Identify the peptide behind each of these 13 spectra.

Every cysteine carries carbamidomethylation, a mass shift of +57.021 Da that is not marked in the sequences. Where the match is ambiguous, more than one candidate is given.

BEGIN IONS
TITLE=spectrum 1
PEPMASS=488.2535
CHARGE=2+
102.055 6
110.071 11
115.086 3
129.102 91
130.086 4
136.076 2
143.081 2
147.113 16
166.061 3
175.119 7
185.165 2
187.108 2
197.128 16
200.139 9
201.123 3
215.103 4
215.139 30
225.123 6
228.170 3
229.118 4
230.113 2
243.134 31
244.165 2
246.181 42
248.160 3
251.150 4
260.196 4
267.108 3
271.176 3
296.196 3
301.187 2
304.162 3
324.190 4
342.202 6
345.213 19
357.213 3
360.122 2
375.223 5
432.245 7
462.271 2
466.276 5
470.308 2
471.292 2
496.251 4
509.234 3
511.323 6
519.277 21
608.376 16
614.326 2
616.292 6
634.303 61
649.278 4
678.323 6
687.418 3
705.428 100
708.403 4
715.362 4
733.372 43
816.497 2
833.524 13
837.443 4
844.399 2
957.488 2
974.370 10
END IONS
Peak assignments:
- y1, 147.113
- y2, 248.160
- y3, 345.213
- y4, 432.245
- y5, 519.277
- y6, 634.303
- y7, 733.372
- b2, 243.134
- b3, 342.202
- y1-H2O, 129.102
- y1-NH3, 130.086
- y6-H2O, 616.292
- y7-H2O, 715.362
- b2-H2O, 225.123
- b3-H2O, 324.190
- a1, 102.055
- a2, 215.139
Peptide matches:
1. ELVDSSPTK (confidence 0.99)

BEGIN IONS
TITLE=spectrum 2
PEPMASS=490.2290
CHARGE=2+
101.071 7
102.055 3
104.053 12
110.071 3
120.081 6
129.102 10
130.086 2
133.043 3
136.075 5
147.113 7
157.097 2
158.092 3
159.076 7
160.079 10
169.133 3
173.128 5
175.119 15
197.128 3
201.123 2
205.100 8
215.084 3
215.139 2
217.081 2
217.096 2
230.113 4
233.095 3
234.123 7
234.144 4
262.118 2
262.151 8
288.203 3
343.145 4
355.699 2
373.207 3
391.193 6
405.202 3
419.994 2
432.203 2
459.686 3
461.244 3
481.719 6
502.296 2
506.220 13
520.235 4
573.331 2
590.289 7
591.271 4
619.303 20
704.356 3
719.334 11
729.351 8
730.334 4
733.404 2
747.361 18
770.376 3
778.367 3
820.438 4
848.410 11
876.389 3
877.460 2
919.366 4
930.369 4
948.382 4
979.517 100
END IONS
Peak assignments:
- y1, 175.119
- y2, 262.151
- y3, 391.193
- y4, 506.220
- y5, 619.303
- y6, 747.361
- y7, 848.410
- b2, 233.095
- y1-NH3, 158.092
- y6-H2O, 729.351
- y6-NH3, 730.334
- b2-H2O, 215.084
- b3-H2O, 343.145
- a2, 205.100
- parent-NH3^2, 481.719
- imm Q, 101.071
- imm E, 102.055
- imm M, 104.053
Peptide matches:
1. MTQIDESR (confidence 0.99)

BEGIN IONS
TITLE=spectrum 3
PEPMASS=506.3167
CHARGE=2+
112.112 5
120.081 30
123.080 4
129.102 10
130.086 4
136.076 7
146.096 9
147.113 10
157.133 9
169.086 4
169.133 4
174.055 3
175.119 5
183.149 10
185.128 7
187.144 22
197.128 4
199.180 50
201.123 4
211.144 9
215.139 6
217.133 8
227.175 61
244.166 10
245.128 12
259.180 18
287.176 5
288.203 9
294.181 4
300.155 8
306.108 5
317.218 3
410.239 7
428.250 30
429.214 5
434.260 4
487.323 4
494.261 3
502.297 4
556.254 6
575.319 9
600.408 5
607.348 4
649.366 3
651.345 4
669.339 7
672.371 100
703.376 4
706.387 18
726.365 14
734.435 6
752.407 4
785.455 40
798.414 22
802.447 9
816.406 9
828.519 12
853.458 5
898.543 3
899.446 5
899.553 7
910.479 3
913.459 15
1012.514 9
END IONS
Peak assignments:
- y1, 147.113
- y2, 244.166
- y4, 428.250
- y5, 575.319
- y6, 672.371
- y7, 785.455
- y8, 898.543
- b2, 227.175
- y1-H2O, 129.102
- y1-NH3, 130.086
- y4-H2O, 410.239
- a2, 199.180
- int(LP-CO), 183.149
- int(LP), 211.144
- int(PF-CO), 217.133
- int(PF), 245.128
- int(PFPS), 429.214
- imm F, 120.081
Peptide matches:
1. LLLPFPSPK (confidence 0.99)

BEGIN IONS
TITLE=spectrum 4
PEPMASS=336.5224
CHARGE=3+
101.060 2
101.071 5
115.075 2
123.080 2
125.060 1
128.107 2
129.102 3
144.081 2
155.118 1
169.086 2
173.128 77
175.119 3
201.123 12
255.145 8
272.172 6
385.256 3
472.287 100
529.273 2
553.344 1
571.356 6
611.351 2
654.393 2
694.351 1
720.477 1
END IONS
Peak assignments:
- y1, 175.119
- y5, 694.351
Peptide matches:
1. LTVEDFKR (confidence 0.90)

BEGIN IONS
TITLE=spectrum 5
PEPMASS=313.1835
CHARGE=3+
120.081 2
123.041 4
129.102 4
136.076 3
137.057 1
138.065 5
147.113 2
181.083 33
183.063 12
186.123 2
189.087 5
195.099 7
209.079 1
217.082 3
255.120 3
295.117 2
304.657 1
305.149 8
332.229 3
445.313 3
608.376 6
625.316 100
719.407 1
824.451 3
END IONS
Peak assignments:
- y1, 147.113
- y3, 332.229
- y4, 445.313
- y5, 608.376
- y7, 824.451
- y1-H2O, 129.102
- y6-H2O, 719.407
- imm Y, 136.076
Peptide matches:
1. LSEYIGKK (confidence 0.90)

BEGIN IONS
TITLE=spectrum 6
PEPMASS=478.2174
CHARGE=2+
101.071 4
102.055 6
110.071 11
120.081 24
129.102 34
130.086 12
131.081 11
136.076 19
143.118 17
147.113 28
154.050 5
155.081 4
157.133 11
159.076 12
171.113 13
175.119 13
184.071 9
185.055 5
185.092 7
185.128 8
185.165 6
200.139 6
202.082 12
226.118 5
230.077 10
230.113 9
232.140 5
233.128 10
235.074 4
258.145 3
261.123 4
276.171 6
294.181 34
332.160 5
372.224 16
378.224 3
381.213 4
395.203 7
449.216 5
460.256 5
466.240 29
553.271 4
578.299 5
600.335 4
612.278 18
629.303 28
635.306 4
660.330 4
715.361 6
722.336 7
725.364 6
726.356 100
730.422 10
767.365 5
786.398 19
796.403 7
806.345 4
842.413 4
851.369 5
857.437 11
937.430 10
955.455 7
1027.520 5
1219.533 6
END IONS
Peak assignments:
- y1, 175.119
- y2, 232.140
- y3, 395.203
- y4, 466.240
- y5, 629.303
- y6, 726.356
- b2, 230.077
- y4-NH3, 449.216
- y5-NH3, 612.278
- a2, 202.082
- int(PYA), 332.160
- imm Y, 136.076
Peptide matches:
1. NDPYAYGR (confidence 0.99)

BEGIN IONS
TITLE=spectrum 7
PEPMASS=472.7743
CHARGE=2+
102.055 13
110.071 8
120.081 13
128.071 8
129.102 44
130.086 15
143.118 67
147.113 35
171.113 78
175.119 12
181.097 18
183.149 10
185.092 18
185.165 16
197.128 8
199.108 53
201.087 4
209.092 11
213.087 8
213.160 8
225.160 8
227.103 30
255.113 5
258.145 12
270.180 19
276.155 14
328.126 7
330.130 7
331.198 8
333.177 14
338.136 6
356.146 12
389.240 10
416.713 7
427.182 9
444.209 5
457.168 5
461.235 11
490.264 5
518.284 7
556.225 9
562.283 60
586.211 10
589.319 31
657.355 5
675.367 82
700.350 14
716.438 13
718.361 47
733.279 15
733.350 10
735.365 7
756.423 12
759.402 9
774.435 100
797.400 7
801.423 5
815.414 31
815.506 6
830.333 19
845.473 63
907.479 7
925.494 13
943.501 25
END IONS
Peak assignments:
- y1, 147.113
- y2, 276.155
- y3, 333.177
- y4, 461.235
- y5, 562.283
- y6, 675.367
- y7, 774.435
- y8, 845.473
- b2, 171.113
- b3, 270.180
- y1-H2O, 129.102
- y1-NH3, 130.086
- y2-H2O, 258.145
- y4-NH3, 444.209
- y6-H2O, 657.355
- y7-H2O, 756.423
- a2, 143.118
- int(VL-CO), 185.165
- int(VL), 213.160
- imm E, 102.055
Peptide matches:
1. VAVLTQGEK (confidence 0.99)

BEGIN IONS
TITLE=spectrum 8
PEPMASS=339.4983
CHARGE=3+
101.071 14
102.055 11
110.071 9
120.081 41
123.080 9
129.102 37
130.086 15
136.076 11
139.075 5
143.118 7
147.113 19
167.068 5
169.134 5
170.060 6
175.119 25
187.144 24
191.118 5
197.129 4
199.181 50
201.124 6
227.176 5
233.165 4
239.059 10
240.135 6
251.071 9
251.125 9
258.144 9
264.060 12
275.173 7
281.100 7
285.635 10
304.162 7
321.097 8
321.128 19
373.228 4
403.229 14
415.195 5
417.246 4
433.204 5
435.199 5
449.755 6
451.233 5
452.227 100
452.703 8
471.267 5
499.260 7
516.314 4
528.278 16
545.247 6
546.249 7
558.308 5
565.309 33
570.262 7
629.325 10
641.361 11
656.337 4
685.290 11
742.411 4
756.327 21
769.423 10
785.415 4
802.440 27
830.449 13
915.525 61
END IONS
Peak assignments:
- y1, 175.119
- y2, 304.162
- y3, 433.204
- y4, 570.262
- y4^2, 285.635
- y5, 685.290
- y6, 756.327
- y3-H2O, 415.195
- a2, 233.165
- imm E, 102.055
- imm H, 110.071
- imm F, 120.081
Peptide matches:
1. LFADHEER (confidence 0.99)

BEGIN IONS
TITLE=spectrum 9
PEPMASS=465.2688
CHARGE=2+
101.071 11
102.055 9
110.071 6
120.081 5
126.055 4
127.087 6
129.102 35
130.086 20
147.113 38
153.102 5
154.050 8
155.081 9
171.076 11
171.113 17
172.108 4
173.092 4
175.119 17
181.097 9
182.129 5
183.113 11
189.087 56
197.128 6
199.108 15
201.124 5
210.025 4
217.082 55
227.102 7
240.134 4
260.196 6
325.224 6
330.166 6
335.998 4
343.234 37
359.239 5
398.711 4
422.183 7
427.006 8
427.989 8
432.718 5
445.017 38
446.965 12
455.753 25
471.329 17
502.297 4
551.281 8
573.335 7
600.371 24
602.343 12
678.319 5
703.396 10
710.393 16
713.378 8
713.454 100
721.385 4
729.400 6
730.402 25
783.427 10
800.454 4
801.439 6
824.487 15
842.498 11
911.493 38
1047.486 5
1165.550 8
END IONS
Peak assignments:
- y1, 147.113
- y3, 343.234
- y4, 471.329
- y5, 600.371
- y6, 713.454
- y7, 842.498
- b2, 217.082
- b3, 330.166
- b7, 783.427
- y1-H2O, 129.102
- y1-NH3, 130.086
- y3-H2O, 325.224
- y7-H2O, 824.487
- a2, 189.087
- int(PV), 197.128
- imm E, 102.055
Peptide matches:
1. SELEKPVK (confidence 0.99)

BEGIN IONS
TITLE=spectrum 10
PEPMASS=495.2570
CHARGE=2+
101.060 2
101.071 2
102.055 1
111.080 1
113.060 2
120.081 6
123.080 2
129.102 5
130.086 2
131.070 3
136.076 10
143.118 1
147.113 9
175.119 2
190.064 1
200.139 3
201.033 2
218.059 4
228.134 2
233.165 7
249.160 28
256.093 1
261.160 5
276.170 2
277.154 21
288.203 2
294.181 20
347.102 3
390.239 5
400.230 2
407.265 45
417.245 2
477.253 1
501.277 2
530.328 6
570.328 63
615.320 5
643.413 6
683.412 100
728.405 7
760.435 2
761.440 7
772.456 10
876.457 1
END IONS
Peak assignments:
- y1, 175.119
- y2, 288.203
- y3, 417.245
- y4, 530.328
- y5, 643.413
- y6, 772.456
- b2, 218.059
- b3, 347.102
- a2, 190.064
- imm E, 102.055
Peptide matches:
1. GCEIIELR (confidence 0.90)

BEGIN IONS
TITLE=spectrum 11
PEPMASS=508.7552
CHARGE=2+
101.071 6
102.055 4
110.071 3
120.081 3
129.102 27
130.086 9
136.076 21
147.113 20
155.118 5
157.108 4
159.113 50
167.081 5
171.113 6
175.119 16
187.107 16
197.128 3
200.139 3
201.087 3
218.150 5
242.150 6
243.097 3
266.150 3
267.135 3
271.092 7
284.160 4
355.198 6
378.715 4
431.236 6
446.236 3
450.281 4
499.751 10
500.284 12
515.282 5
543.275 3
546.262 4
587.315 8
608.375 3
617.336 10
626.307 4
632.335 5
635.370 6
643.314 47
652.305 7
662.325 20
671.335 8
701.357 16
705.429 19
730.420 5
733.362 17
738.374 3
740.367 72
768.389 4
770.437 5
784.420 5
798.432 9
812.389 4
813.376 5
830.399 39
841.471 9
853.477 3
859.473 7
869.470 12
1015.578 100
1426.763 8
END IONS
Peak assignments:
- y1, 175.119
- y4, 500.284
- y5, 587.315
- y6, 701.357
- y7, 830.399
- b2, 187.107
- y1-H2O, 157.108
- y7-H2O, 812.389
- y7-NH3, 813.376
- a2, 159.113
- parent-H2O^2, 499.751
- imm E, 102.055
Peptide matches:
1. SVENSPLDR (confidence 0.99)

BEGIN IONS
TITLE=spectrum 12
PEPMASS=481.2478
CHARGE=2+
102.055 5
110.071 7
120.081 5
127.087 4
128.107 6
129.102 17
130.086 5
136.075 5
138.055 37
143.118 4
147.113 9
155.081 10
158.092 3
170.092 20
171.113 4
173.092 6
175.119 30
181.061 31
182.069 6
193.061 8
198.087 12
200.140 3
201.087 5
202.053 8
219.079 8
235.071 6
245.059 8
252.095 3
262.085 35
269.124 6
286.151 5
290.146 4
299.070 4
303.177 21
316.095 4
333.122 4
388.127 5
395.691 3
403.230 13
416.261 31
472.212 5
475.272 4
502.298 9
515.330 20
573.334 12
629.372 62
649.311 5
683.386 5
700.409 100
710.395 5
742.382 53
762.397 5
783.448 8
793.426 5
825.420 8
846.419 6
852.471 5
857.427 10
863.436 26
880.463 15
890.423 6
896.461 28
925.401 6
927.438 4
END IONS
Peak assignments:
- y1, 175.119
- y2, 303.177
- y3, 416.261
- y4, 515.330
- y5, 629.372
- y6, 700.409
- b2, 262.085
- b3, 333.122
- y1-NH3, 158.092
- y2-NH3, 286.151
- y6-NH3, 683.386
- y7-CH4SO, 783.448
- b2-CH4SO, 198.087
- b2-NH3, 245.059
- b3-CH4SO, 269.124
- b3-NH3, 316.095
Peptide matches:
1. NM(+15.99)ANVIQR (confidence 0.99)

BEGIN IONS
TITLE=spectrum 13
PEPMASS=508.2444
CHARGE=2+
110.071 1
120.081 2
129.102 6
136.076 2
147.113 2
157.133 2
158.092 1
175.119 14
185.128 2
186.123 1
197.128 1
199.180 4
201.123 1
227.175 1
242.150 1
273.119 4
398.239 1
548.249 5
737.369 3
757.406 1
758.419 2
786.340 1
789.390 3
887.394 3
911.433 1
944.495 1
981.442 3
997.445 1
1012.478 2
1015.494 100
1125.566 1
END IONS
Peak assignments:
- y1, 175.119
- y6, 786.340
- y7, 887.394
- y1-NH3, 158.092
- y2-NH3, 273.119
- imm F, 120.081
Peptide matches:
1. KTFDFSDR (confidence 0.90)

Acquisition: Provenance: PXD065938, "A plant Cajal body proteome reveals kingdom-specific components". The biological material was derived from Nicotiana benthamiana. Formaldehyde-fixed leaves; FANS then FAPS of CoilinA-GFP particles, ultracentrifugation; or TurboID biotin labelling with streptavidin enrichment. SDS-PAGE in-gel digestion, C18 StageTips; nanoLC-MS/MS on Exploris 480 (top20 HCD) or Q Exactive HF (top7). Proteolysis: trypsin. Where isotope peaks gave a fragment's charge, it was converted to its singly charged m/z.